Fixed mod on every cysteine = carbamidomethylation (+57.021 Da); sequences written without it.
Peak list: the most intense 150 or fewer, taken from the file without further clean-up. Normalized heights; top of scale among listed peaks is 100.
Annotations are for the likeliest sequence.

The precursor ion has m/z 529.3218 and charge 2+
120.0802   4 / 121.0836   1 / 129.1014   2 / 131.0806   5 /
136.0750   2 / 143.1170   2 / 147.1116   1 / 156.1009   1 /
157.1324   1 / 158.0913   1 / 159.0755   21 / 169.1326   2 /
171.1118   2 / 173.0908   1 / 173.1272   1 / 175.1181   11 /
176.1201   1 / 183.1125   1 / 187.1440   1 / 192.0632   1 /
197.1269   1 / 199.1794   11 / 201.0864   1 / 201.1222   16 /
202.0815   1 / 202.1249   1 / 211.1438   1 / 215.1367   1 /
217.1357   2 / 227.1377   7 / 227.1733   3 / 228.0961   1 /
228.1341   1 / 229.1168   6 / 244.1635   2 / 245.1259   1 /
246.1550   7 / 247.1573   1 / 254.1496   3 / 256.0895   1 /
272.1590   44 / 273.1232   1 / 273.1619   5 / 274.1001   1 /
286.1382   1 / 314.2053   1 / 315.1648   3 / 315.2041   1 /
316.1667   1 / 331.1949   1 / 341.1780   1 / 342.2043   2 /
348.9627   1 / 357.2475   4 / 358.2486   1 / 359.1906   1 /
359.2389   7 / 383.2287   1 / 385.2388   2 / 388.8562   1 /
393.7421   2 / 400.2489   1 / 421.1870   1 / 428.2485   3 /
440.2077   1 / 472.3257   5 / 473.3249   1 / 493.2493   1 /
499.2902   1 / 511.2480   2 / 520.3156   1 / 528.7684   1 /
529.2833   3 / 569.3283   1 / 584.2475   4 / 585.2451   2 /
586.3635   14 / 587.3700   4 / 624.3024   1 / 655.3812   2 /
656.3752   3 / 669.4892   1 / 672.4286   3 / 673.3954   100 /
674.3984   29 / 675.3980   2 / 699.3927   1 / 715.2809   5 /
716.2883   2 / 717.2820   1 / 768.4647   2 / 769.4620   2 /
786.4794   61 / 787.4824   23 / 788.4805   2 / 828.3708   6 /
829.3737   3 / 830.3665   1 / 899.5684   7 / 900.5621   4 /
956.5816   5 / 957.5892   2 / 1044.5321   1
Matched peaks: 175.1181 is y1, 246.1550 is y2, 359.2389 is y3, 472.3257 is y4, 586.3635 is y5, 673.3954 is y6, 786.4794 is y7, 393.7421 is y7^2, 899.5684 is y8, 956.5816 is y9, 159.0755 is b2, 272.1590 is b3, 385.2388 is b4, 158.0913 is y1-NH3, 655.3812 is y6-H2O, 656.3752 is y6-NH3, 768.4647 is y7-H2O, 254.1496 is b3-H2O, 131.0806 is a2, 244.1635 is a3, 357.2475 is a4, 520.3156 is parent-H2O^2, 143.1170 is int. GL-CO, 171.1118 is int. GL, 173.1272 is int. IS-CO, 183.1125 is int. IS-H2O, 199.1794 is int. LI-CO, 201.1222 is int. IS, 202.0815 is int. SN, 227.1733 is int. LI, 228.1341 is int. NL, 314.2053 is int. LIS, 315.1648 is int. ISN, 428.2485 is int. LISN, 176.1201 is y1 13C, 202.1249 is int. IS 13C, 247.1573 is y2 13C, 273.1619 is b3 13C, 316.1667 is int. ISN 13C, 358.2486 is a4 13C, 473.3249 is y4 13C, 587.3700 is y5 13C, 674.3984 is y6 13C, 675.3980 is y6 13C2, 787.4824 is y7 13C, 788.4805 is y7 13C2, 957.5892 is y9 13C
Sequence: TGLISNLIAR
Match probability: 99%
Alternative assignments: -
Elemental formula: C46H84N14O14; Matched intensity: 82%; Source protein: Clustered mitochondria protein homolog (clu-1, P34466); Protein's organism: Caenorhabditis elegans

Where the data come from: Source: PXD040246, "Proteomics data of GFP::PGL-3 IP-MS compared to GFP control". The sample was sourced from Caenorhabditis elegans. Protein digestion was performed with trypsin. Instrument: Orbitrap Exploris 480, HCD.